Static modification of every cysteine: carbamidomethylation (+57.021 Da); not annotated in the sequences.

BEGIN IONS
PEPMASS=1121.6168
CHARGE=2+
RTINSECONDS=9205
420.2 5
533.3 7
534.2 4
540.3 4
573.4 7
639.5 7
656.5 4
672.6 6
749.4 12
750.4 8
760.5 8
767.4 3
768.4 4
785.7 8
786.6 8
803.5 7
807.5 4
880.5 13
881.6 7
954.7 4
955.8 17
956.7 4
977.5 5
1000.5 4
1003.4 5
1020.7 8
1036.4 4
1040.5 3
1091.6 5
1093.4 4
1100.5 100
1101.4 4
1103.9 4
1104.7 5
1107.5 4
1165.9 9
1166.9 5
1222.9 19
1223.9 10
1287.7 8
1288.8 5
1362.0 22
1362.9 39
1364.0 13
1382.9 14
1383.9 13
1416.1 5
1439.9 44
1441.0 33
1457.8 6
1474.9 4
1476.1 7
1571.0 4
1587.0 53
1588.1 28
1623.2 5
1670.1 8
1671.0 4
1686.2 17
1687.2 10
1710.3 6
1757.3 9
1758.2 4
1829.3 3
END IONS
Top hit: (carb)-AGDKAAVFGCGPIGLLVIEALK
Reliability: low
Other contenders: AGDK(carb)AAVFGCGPIGLLVIEALK - low
Matched peaks (best match):
* 540.3 = b(6)-17
* 573.4 = y(5)
* 639.5 = b(7)-17
* 656.5 = b(7)
* 672.6 = y(6)
* 785.7 = y(7)
* 786.6 = b(8)-17
* 803.5 = b(8)
* 955.8 = y(9)
* 956.7 = y(9) 13C
* 1003.4 = b(10)-17
* 1020.7 = b(10)
* 1036.4 = y(20)^2+
* 1165.9 = y(11)
* 1166.9 = y(11) 13C
* 1222.9 = y(12)
* 1223.9 = y(12) 13C
* 1287.7 = b(13)
* 1288.8 = b(13) 13C
* 1382.9 = y(13)
* 1383.9 = y(13) 13C
* 1439.9 = y(14)
* 1441.0 = y(14) 13C
* 1457.8 = b(15)
* 1571.0 = b(16)
* 1587.0 = y(15)
* 1588.1 = y(15) 13C
* 1670.1 = b(17)
* 1671.0 = b(17) 13C
* 1686.2 = y(16)
* 1687.2 = y(16) 13C

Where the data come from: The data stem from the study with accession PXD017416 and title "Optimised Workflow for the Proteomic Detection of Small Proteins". Sample from Bacillus subtilis subsp. subtilis str. 168. Conditions of this sample: strain: 168 trp+; material: cells; extract: Lys-C digest; method: LTQ Orbitrap Elite, CID. Spectra were acquired by CID fragmentation. Expect fragment mass errors of up to 0.5 m/z.